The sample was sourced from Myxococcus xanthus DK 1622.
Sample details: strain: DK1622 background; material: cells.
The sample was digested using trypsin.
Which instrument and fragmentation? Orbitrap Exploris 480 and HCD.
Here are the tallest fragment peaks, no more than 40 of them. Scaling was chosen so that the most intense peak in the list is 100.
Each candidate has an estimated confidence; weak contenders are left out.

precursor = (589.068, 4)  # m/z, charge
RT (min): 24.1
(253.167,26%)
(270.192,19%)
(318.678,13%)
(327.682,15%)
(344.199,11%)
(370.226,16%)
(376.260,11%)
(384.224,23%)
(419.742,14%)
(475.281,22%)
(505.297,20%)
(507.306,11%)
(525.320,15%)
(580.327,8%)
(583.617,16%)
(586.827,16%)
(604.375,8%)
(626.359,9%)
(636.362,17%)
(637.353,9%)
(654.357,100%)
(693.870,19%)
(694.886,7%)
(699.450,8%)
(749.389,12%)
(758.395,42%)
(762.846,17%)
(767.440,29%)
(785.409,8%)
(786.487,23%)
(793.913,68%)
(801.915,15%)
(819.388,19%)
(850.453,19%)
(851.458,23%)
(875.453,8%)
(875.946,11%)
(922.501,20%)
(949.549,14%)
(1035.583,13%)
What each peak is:
253.167: b2-NH3
270.192: b2
318.678: b6-H2O++
327.682: b6++
376.260: y3
384.224: b7++
419.742: b8++
505.297: y4
507.306: b5-H2O
525.320: b5
586.827: y10++
626.359: a6
636.362: y11++
654.357: b6
693.870: y12++
749.389: y13-H2O++
758.395: y13++
767.440: b7
793.913: y14++
801.915: b15++
850.453: y15++
875.453: b16++
922.501: y8
1035.583: y9
Proposed peptides: {"LRPGTELAEDVHLGNFVETKK": "very strong"}
Modifications: none | Molecular formula: C104H169N29O33 | Share of listed intensity explained: 72% | Source protein: Bifunctional protein GlmU (glmU, Q1DCI1) | Residues: 335-355 | Protein's organism: Myxococcus xanthus